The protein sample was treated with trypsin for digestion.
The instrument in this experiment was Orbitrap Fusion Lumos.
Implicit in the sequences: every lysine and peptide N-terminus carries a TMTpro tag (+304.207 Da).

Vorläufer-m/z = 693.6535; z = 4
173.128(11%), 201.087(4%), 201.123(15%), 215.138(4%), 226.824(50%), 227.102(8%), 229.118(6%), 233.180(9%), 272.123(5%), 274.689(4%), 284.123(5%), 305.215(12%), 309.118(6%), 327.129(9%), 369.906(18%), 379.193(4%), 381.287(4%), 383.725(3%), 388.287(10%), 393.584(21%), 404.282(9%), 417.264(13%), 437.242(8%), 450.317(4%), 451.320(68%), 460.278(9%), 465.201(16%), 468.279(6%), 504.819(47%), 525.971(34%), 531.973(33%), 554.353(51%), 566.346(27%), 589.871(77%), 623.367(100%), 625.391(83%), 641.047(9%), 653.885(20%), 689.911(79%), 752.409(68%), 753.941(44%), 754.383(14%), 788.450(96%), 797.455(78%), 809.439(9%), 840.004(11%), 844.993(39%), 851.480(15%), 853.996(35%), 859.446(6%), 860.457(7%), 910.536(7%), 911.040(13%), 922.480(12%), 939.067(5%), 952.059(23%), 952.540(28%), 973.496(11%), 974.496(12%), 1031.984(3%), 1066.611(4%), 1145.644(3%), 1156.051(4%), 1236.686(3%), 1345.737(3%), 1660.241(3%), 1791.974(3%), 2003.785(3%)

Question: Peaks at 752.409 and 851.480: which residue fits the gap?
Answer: The gap is 99.071, which matches valine (V), residue mass 99.068.

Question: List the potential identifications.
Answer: VGDKVAAEQSLITVEGDK (confidence 99%)

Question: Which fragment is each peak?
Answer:
mz,ion
173.128,internal SL-CO
201.087,internal AE
201.123,internal SL
215.138,internal IT
229.118,internal VE
272.123,internal AAE
305.215,cleaved tag
404.282,b1
451.320,y1
504.819,b4 2+
554.353,b5 2+
566.346,y2
589.871,b6 2+
623.367,y3
625.391,b7 2+
689.911,b8 2+
752.409,y4
753.941,b9 2+
788.450,b10-H2O 2+
797.455,b10 2+
844.993,b11-H2O 2+
851.480,y5
853.996,b11 2+
910.536,b12 2+
911.040,b12 2+ 13C
952.059,b13-H2O 2+
1066.611,b15-NH3 2+